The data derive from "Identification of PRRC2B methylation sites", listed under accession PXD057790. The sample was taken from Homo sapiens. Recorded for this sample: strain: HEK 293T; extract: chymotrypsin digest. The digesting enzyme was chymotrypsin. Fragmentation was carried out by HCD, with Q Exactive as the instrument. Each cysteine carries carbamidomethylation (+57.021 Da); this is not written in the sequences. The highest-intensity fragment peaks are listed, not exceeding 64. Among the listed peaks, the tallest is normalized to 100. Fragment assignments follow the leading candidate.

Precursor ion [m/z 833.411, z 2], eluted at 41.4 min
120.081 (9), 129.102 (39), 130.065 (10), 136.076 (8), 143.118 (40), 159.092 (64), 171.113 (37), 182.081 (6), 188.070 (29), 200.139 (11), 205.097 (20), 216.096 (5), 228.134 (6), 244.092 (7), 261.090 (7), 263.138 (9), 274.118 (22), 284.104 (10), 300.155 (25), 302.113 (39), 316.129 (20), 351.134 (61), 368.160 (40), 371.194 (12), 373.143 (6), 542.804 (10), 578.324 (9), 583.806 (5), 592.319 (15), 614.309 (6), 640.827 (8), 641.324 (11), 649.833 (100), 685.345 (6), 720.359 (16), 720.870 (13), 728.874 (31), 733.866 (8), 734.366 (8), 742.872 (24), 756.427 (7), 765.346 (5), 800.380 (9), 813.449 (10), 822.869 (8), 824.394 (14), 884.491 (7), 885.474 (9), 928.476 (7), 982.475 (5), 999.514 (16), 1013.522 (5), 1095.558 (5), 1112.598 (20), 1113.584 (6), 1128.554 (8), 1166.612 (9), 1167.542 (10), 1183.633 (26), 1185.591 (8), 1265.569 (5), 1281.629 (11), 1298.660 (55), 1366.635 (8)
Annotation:
Y immonium 136.076
a2 143.118
W immonium 159.092
b2 171.113
y1 182.081
AK internal 200.139
EN-CO internal 216.096
NL internal 228.134
EN internal 244.092
DW-CO internal 274.118
b3 300.155
DW internal 302.113
y2 368.160
b4 371.194
b11-NH3++ 583.806
b11++ 592.319
b12-H2O++ 640.827
b12-NH3++ 641.324
b12++ 649.833
b13-H2O++ 733.866
b13-NH3++ 734.366
b13++ 742.872
b7 756.427
b8 885.474
b9-NH3 982.475
b9 999.514
b10-NH3 1095.558
b10 1112.598
b11-NH3 1166.612
y9 1167.542
b11 1183.633
b12-NH3 1281.629
b12 1298.660
Rank 1: GLEAKKEENLADWY (firm, 99%)
Formula: C75H112N18O25 | Calculated monoisotopic mass: 1664.8046 Da | Share of listed intensity explained: 62% | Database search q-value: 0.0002 | Protein: Bifunctional glutamate/proline--tRNA ligase (EPRS1, P07814) | Residues: 1015-1028 | Protein's organism: Homo sapiens